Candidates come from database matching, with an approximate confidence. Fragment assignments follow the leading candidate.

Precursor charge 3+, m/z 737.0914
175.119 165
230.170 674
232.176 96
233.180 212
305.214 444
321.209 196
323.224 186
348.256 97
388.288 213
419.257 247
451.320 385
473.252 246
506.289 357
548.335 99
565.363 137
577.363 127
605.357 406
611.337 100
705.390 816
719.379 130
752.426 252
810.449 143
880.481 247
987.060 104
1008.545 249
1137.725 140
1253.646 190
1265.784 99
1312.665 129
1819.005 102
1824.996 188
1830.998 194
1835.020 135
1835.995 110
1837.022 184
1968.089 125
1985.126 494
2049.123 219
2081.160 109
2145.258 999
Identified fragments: [(451.320, "y1 +K(tmtpro)"), (565.363, "y2 +N"), (419.257, "b1 +(tmtpro)-N"), (506.289, "b2 +S"), (605.357, "b3 +V"), (752.426, "b4 +F"), (880.481, "b5 +Q"), (1008.545, "b6 +Q"), (548.335, "y2-17"), (1137.725, "y5-64"), (1265.784, "y6-64"), (577.363, "a3"), (305.214, "intact tag")]
Match: (tmtpro)-NSVFQQGM(ox)K(tmtpro)NK(tmtpro)
P(correct): 0.99
Mods: a TMTpro tag on the N-terminus, oxidation on M8, a TMTpro tag on K9 and a TMTpro tag on K11; Calculated mass: 2208.2507 Da; Intensity explained: 33%; Bonds covered: 8 of 10; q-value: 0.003; Observed mass: 2208.252 Da; Residues the ladder does not order: G7-K9

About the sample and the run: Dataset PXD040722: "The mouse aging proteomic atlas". Source organism: Mus musculus. Experimental condition: strain: C57BL/6J; genotype: wild type; mixed in run: ages 6, 15, 24 and 30 months. The peptides result from digestion with trypsin. For these measurements the instrument was Orbitrap Fusion Lumos.